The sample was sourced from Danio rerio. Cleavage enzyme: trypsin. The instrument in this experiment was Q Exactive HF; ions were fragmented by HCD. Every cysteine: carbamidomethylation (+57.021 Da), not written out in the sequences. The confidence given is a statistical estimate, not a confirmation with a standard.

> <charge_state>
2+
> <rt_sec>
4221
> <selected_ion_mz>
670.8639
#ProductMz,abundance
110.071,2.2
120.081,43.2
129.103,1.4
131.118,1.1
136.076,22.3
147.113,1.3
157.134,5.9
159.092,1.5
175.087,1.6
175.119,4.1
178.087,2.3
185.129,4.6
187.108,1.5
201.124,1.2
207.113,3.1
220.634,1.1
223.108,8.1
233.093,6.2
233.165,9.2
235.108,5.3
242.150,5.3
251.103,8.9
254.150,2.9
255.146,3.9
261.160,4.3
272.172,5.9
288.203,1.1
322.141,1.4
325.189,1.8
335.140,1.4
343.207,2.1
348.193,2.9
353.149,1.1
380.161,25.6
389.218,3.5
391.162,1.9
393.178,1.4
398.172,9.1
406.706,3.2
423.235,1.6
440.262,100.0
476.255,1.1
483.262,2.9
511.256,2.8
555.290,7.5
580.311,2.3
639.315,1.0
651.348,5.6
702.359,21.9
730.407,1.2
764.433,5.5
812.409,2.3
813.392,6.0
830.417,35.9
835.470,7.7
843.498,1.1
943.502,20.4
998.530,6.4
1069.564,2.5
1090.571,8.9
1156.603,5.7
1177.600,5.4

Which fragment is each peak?
y1 +R (175.119); y4 +YLE (580.311); y5 +A (651.348); y6 +I (764.433); y7 +A (835.470); y8 +Y (998.530); y9 +A (1069.564); y10 +S (1156.603); b2 +AL (185.129); b3-H2O (254.150); b4-H2O (325.189); a2 (157.134); Imm-Y (136.076)

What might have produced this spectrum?
- ALSAYAIAYLER: secure

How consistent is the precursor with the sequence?
The calculated m/z is 670.8641, so the error is -0.3 ppm.

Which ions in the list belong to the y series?
y1, y4, y5, y6, y7, y8, y9 and y10.